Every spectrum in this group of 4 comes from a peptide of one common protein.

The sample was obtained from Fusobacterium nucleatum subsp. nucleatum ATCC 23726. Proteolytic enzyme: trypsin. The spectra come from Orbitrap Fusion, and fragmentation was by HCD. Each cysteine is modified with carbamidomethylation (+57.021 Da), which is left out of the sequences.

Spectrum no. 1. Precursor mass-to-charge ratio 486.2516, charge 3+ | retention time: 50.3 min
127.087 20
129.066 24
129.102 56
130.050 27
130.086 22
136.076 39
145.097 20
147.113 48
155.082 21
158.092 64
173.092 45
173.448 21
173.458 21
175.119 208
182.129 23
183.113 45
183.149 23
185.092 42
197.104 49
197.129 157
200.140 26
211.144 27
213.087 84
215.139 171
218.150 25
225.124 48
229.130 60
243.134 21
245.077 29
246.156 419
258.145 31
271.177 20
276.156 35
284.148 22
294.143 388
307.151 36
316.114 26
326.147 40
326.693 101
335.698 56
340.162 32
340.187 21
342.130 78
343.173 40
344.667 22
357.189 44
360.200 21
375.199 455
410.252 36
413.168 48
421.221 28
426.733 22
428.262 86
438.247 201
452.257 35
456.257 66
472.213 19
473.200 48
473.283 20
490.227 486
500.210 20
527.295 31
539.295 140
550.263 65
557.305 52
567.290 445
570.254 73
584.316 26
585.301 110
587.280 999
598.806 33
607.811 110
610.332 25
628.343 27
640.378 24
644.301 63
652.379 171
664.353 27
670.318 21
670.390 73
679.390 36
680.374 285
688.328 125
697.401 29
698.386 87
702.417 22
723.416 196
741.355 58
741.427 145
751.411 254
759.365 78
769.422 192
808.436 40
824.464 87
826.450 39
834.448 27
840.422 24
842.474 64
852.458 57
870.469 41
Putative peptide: ELGREIATPDEAR
Probability correct: 0.99
Peaks accounted for:
m/z 175.119: y1
m/z 246.156: y2
m/z 375.199: y3
m/z 490.227: y4
m/z 587.280: y5
m/z 294.143: y5^2+
m/z 688.328: y6
m/z 344.667: y6^2+
m/z 759.365: y7
m/z 607.811: y11^2+
m/z 664.353: y12^2+
m/z 243.134: b2
m/z 456.257: b4
m/z 585.301: b5
m/z 698.386: b6
m/z 769.422: b7
m/z 870.469: b8
m/z 158.092: y1-NH3
m/z 229.130: y2-NH3
m/z 357.189: y3-H2O
m/z 472.213: y4-H2O
m/z 473.200: y4-NH3
m/z 570.254: y5-NH3
m/z 670.318: y6-H2O
m/z 741.355: y7-H2O
m/z 598.806: y11-H2O^2+
m/z 225.124: b2-H2O
m/z 438.247: b4-H2O
m/z 567.290: b5-H2O
m/z 284.148: b5-H2O^2+
m/z 680.374: b6-H2O
m/z 751.411: b7-H2O
m/z 852.458: b8-H2O
m/z 426.733: b8-H2O^2+
m/z 215.139: a2
m/z 428.262: a4
m/z 557.305: a5
m/z 670.390: a6
m/z 741.427: a7
m/z 842.474: a8
m/z 145.097: int AT-CO
m/z 155.082: int AT-H2O
m/z 173.092: int AT
m/z 185.092: int PD-CO
m/z 213.087: int PD
m/z 245.077: int DE
m/z 316.114: int DEA
m/z 342.130: int PDE
m/z 343.173: int GRE
m/z 413.168: int PDEA

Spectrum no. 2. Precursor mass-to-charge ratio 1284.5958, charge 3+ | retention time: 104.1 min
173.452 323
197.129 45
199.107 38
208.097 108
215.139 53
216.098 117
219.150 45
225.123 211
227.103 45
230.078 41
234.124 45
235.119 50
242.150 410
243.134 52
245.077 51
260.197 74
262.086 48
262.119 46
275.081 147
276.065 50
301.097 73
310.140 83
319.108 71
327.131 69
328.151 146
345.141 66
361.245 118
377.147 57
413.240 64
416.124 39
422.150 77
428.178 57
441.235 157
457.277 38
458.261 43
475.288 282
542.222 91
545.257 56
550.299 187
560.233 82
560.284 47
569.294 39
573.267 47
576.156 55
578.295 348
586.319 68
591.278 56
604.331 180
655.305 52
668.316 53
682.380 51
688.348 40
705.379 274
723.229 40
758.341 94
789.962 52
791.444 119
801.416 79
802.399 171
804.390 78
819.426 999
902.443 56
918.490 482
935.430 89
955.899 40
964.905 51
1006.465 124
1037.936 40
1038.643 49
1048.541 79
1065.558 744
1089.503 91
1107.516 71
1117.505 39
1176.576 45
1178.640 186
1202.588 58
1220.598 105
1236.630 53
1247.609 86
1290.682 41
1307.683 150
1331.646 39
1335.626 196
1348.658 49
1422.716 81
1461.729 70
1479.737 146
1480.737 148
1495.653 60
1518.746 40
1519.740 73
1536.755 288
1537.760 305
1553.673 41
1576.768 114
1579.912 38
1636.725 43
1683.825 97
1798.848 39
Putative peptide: LQPTELHPEMATLDCGTCNFGGDEIFVNTENTIK
Probability correct: 0.99
Peaks accounted for:
m/z 260.197: y2
m/z 361.245: y3
m/z 475.288: y4
m/z 604.331: y5
m/z 705.379: y6
m/z 918.490: y8
m/z 1065.558: y9
m/z 1178.640: y10
m/z 1307.683: y11
m/z 1422.716: y12
m/z 1479.737: y13
m/z 1536.755: y14
m/z 1683.825: y15
m/z 242.150: b2
m/z 569.294: b5
m/z 682.380: b6
m/z 1176.576: b10
m/z 1247.609: b11
m/z 1348.658: b12
m/z 1461.729: b13
m/z 1576.768: b14
m/z 457.277: y4-H2O
m/z 458.261: y4-NH3
m/z 586.319: y5-H2O
m/z 688.348: y6-NH3
m/z 1048.541: y9-NH3
m/z 1518.746: y14-H2O
m/z 1519.740: y14-NH3
m/z 225.123: b2-NH3
m/z 197.129: int TL-H2O
m/z 199.107: int PT
m/z 215.139: int TL
m/z 216.098: int NT
m/z 227.103: int PE
m/z 230.078: int GGD
m/z 234.124: int NF-CO
m/z 235.119: int HP
m/z 243.134: int EL
m/z 245.077: int DE
m/z 262.086: int TC
m/z 262.119: int NF
m/z 275.081: int CN
m/z 276.065: int DC
m/z 301.097: int CGT-H2O
m/z 310.140: int PTE-H2O
m/z 319.108: int CGT
m/z 327.131: int NTE-H2O
m/z 328.151: int PTE
m/z 345.141: int NTE
m/z 377.147: int FGGD
m/z 422.150: int CNF
m/z 441.235: int PTEL
m/z 578.295: int PTELH
m/z 1480.737: y13 13C
m/z 1537.760: y14 13C

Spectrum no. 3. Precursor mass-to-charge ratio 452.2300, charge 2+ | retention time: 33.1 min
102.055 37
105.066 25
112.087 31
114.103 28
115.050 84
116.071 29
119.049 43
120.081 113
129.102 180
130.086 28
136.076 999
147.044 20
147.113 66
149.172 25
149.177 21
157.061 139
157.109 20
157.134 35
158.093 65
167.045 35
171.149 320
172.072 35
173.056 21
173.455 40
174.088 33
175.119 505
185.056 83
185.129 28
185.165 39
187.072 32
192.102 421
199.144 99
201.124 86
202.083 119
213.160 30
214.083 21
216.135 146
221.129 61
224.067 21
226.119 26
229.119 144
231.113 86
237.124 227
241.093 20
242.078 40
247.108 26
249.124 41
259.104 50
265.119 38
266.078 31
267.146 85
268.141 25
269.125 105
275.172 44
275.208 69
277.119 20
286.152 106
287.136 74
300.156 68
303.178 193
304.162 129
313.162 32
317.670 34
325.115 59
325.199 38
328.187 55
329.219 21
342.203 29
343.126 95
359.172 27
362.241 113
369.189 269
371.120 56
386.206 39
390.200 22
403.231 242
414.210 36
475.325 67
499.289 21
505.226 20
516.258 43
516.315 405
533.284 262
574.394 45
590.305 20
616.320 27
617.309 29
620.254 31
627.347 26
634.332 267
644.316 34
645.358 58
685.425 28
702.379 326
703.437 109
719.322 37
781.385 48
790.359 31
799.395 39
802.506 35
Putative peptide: SNGELVER
Probability correct: 0.99
Peaks accounted for:
m/z 175.119: y1
m/z 304.162: y2
m/z 403.231: y3
m/z 516.315: y4
m/z 645.358: y5
m/z 702.379: y6
m/z 202.083: b2
m/z 259.104: b3
m/z 157.109: y1-H2O
m/z 158.093: y1-NH3
m/z 286.152: y2-H2O
m/z 287.136: y2-NH3
m/z 386.206: y3-NH3
m/z 499.289: y4-NH3
m/z 627.347: y5-H2O
m/z 799.395: y7-NH3
m/z 185.056: b2-NH3
m/z 241.093: b3-H2O
m/z 242.078: b3-NH3
m/z 371.120: b4-NH3
m/z 174.088: a2
m/z 300.156: int GEL
m/z 342.203: int ELV
m/z 102.055: imm. E
m/z 112.087: imm. R-NH3
Likely also present: IAVDDDGAK (2+, m/z 452.22): y1 147.113, b2 185.129, y3 275.172, y4 390.200, y5 505.226, y6 620.254, y7 719.322, y8 790.359

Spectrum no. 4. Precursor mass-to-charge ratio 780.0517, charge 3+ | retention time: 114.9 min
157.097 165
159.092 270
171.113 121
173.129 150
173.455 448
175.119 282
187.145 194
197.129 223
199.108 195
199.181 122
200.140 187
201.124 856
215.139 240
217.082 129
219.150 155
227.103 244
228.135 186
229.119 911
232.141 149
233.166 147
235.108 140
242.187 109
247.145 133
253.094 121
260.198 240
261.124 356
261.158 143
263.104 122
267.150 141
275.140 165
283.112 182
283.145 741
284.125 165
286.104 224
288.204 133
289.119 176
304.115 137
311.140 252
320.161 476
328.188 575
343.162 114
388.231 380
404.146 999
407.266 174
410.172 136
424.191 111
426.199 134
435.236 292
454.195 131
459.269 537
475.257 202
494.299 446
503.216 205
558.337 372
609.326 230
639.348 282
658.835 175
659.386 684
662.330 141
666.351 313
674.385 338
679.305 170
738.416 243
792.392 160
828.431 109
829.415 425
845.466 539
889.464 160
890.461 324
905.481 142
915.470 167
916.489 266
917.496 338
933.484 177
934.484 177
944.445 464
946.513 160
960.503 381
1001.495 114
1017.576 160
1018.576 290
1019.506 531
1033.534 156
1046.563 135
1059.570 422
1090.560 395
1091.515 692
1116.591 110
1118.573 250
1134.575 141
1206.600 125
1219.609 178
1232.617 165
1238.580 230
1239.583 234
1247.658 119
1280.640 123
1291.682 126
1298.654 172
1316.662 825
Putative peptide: DLVFMSESIPEGSTWTVAGVGR
Probability correct: 0.99
Peaks accounted for:
m/z 175.119: y1
m/z 232.141: y2
m/z 388.231: y4
m/z 459.269: y5
m/z 558.337: y6
m/z 659.386: y7
m/z 845.466: y8
m/z 946.513: y9
m/z 1090.560: y11
m/z 1219.609: y12
m/z 1316.662: y13
m/z 658.835: y13^2+
m/z 229.119: b2
m/z 328.188: b3
m/z 475.257: b4
m/z 828.431: y8-NH3
m/z 1298.654: y13-H2O
m/z 201.124: a2
m/z 228.135: int VAG
m/z 284.125: int PEG
m/z 286.104: int SES-H2O
m/z 304.115: int SES
m/z 159.092: imm. W

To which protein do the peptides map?
3-keto-5-aminohexanoate cleavage enzyme (kce, Q8RHX2).

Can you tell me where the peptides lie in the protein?
LQPTELHPEMATLDCGTCNFGGDEIFVNTENTIK (96-129), DLVFMSESIPEGSTWTVAGVGR (184-205), SNGELVER (239-246), ELGREIATPDEAR (253-265).

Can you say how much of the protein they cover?
77 of the 272 residues, or 28%.